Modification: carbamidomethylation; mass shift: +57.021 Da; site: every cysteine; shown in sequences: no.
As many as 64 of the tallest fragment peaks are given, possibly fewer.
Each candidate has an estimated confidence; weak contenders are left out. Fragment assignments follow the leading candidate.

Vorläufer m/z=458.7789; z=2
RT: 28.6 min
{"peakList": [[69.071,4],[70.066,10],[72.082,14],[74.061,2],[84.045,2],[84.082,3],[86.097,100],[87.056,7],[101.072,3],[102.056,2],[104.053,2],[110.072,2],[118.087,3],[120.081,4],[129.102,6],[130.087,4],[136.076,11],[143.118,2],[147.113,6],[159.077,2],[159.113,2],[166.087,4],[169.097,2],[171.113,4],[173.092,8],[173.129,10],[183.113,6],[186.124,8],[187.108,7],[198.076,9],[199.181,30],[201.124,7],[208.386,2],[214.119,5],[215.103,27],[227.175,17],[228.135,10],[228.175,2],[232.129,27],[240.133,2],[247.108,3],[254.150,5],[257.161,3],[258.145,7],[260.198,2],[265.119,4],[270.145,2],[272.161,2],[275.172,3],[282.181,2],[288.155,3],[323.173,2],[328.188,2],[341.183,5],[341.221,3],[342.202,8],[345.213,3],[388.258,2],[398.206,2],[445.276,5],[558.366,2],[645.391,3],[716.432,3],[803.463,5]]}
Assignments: 147.113: y1; 275.172: y2; 388.258: y3; 445.276: y4; 558.366: y5; 645.391: y6; 716.432: y7; 803.463: y8; 201.124: b2; 272.161: b3; 129.102: y1-H2O; 130.087: y1-NH3; 257.161: y2-H2O; 258.145: y2-NH3; 183.113: b2-H2O; 254.150: b3-H2O; 341.183: b4-H2O; 173.129: a2; 84.045: imm Q-NH3; 84.082: imm K-NH3; 86.097: imm L/I; 101.072: imm Q
Putative peptide: ISASLGLQK, probability 99%
PTMs: none; Chemical formula: C40H73N11O13; Calculated mass: 915.5389 Da; Matched intensity: 42%; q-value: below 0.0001; Neutral mass: 915.543 Da; Order taken from the database: none

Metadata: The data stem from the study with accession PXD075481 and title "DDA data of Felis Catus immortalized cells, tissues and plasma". The sample derives from Felis catus. Sample details: material: brain tissue; health: healthy. The peptides result from digestion with trypsin. MS2 spectra: HCD, acquired on Q Exactive HF.